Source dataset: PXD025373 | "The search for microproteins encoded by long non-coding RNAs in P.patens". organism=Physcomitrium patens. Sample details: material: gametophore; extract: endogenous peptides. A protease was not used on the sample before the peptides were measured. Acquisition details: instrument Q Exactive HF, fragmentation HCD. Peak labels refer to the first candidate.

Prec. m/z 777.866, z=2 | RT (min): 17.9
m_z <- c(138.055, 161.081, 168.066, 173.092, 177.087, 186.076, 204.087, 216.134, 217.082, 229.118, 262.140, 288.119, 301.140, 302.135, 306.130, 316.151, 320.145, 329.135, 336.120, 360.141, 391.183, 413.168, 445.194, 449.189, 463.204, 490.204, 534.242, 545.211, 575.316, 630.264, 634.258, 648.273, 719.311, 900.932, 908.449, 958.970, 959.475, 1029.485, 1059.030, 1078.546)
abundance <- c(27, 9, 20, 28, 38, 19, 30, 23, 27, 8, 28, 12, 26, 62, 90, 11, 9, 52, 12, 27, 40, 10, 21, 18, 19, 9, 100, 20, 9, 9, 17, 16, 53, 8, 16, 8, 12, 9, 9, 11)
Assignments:
336.120 → b3
959.475 → y9-NH3
Rank 1: GYDAATDAKDTVAEK
Probability correct: 45%
Alternatives: something unlisted, probability 55%
Measured neutral mass: 1553.717 Da